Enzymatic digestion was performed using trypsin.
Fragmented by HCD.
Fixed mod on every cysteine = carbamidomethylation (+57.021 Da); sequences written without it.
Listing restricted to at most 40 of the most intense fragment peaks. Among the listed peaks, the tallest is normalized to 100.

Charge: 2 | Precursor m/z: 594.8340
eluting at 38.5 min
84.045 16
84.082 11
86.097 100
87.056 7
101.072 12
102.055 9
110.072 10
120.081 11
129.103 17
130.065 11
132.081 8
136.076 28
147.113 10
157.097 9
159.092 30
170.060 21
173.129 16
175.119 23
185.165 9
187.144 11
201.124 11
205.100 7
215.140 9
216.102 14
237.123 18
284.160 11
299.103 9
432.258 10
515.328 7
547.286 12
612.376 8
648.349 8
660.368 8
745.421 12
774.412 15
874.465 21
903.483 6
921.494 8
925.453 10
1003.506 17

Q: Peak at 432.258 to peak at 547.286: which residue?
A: Gap: 115.028 | Match: aspartate (D) | Residue mass: 115.027

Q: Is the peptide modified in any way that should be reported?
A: No modifications to list.

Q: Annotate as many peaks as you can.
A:
175.119: y1
432.258: y4
547.286: y5
660.368: y6
774.412: y7
201.124: b2
284.160: b3-H2O
173.129: a2
86.097: immonium L/I
87.056: immonium N

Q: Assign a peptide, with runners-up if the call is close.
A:
  LSTLNIDSAVR, 99%
Probably co-isolated: WEETENLIR (2+, m/z 595.30): y4 515.328, y6 745.421, y7 874.465, y8 1003.506